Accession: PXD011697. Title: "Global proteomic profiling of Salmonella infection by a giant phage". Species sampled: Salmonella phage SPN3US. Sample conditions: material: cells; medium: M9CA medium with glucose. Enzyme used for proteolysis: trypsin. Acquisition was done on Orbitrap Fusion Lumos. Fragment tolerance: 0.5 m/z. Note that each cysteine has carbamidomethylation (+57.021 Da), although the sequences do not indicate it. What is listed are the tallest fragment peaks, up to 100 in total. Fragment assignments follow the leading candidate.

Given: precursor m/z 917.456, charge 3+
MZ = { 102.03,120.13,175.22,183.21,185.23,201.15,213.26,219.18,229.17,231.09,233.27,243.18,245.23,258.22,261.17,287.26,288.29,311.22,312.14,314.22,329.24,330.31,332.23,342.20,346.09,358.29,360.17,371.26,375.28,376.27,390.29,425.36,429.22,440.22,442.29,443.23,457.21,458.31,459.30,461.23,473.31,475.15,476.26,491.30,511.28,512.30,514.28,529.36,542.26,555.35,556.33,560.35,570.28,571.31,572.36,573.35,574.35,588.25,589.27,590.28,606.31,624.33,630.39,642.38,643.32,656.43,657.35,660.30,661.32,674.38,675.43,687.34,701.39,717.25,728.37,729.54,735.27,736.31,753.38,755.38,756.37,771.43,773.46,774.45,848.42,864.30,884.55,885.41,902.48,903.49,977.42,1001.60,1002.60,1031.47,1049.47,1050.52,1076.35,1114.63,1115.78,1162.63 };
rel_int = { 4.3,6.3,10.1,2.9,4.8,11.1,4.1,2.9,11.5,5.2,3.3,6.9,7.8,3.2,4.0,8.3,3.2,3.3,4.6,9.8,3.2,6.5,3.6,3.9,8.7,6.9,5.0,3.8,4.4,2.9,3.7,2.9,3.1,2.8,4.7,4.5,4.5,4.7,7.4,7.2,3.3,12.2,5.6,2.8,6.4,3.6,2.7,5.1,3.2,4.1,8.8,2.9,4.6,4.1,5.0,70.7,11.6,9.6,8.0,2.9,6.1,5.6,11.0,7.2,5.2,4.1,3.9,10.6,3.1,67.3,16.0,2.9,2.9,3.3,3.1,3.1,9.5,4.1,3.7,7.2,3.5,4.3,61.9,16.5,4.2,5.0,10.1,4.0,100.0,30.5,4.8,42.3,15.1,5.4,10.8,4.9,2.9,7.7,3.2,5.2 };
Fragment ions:
175.22 → y1
375.28 → y3
573.35 → y5
287.26 → y5++
674.38 → y6
773.46 → y7
1001.60 → y9
1114.63 → y10
219.18 → b2
332.23 → b3
461.23 → b4
660.30 → b6
1049.47 → b9
1162.63 → b10
458.31 → y4-H2O
459.30 → y4-NH3
555.35 → y5-H2O
556.33 → y5-NH3
201.15 → b2-H2O
314.22 → b3-H2O
1031.47 → b9-H2O
884.55 → y8-H2O or b8-H2O
902.48 → y8 or b8
120.13 → Imm-F
574.35 → y5 isotope
661.32 → b6 isotope
675.43 → y6 isotope
774.45 → y7 isotope
1002.60 → y9 isotope
1050.52 → b9 isotope
1115.78 → y10 isotope
Hits:
* MSLEQALEFIDDDELVEVTPTSIR (99%)
Modified residues: none; Matched intensity: 60%; Bonds covered: 13 of 23; Precursor neutral mass: 2749.346 Da; Residues whose order the peaks leave open: M1-S2, Q5-A6, L7-F9, D11-E14, V16-E17, P20-T21, S22-I23